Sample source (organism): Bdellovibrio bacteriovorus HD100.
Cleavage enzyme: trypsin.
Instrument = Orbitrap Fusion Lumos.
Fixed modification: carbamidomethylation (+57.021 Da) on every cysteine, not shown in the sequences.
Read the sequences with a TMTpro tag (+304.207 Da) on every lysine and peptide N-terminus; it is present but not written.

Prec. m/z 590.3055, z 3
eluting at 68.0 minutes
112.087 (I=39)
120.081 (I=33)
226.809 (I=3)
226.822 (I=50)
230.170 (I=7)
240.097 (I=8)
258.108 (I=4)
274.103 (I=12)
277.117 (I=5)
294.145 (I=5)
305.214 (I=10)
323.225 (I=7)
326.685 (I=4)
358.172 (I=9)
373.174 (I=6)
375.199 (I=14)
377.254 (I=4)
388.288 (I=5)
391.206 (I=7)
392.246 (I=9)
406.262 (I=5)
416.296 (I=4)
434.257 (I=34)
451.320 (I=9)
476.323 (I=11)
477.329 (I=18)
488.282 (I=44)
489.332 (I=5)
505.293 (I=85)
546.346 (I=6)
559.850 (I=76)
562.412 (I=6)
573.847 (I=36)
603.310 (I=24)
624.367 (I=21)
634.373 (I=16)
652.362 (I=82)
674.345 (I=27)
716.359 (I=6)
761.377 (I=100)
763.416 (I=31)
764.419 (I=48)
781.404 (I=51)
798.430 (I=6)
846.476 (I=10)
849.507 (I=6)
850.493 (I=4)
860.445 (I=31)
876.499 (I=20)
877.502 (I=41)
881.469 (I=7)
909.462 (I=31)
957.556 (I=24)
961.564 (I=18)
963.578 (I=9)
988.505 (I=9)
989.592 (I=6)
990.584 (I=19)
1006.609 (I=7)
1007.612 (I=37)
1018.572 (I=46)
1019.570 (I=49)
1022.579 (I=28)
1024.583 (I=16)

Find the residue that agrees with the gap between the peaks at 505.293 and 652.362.
Between the peaks lies a gap of 147.069, matching phenylalanine (F), for which the residue mass is 147.068.

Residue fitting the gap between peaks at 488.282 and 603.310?
The peaks are 115.028 apart, matching aspartate (D) with residue mass 115.027.

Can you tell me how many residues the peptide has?
13 amino acid residues.

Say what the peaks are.
761.377 (y7), 505.293 (b2), 652.362 (b3), 781.404 (b4), 488.282 (y4), 112.087 (immonium R-NH3), 434.257 (b1), 120.081 (immonium F), 909.462 (b5), 860.445 (y8), 674.345 (y6), 603.310 (y5), 624.367 (a3), 375.199 (y3), 274.103 (int(SAD)), 305.214 (whole tag), 988.505 (y9), 358.172 (y3-NH3), 240.097 (int(EQ-H2O)), 881.469 (a5), 373.174 (int(VSAD)), 406.262 (a1), 277.117 (int(FE)), 258.108 (int(EQ))

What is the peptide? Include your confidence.
EAFEQVSADIAER
Match confidence: 0.99
Alternatives: none found